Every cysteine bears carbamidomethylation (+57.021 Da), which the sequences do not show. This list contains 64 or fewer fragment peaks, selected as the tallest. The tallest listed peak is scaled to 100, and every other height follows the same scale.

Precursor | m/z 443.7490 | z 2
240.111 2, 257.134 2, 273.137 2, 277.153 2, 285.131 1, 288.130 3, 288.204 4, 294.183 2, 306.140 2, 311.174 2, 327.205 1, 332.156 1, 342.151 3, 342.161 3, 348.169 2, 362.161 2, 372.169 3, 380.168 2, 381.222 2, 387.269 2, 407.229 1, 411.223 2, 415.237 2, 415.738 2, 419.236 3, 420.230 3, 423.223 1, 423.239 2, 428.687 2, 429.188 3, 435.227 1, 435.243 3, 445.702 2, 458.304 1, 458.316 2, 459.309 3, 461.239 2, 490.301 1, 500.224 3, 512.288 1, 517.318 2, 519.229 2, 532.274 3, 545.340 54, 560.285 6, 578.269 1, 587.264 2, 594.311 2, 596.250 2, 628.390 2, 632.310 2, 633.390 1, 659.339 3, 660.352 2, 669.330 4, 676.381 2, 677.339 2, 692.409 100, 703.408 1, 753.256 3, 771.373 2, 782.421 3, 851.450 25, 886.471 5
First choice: GHFSAIVR (confidence 99%)
Mods: none; Molecular formula: C40H63N13O10; Calculated mass: 885.4821 Da; Error: +1.5 ppm; Matched intensity: 54%; Bond coverage: 5 of 7; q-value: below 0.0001; Observed mass: 885.483 Da; Order not shown by the fragments: I6-R8
Labelled peaks: y3 at 387.269; y4 at 458.304; y5 at 545.340; y6 at 692.409; y7²⁺ at 415.237; b4 at 429.188; b5 at 500.224; HFS internal at 372.169

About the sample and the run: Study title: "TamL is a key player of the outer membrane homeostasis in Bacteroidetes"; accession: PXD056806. The origin of the sample is Flavobacterium johnsoniae. Sample conditions: medium: CYE medium. Digestion of the proteins employed trypsin. Data acquired on timsTOF Pro.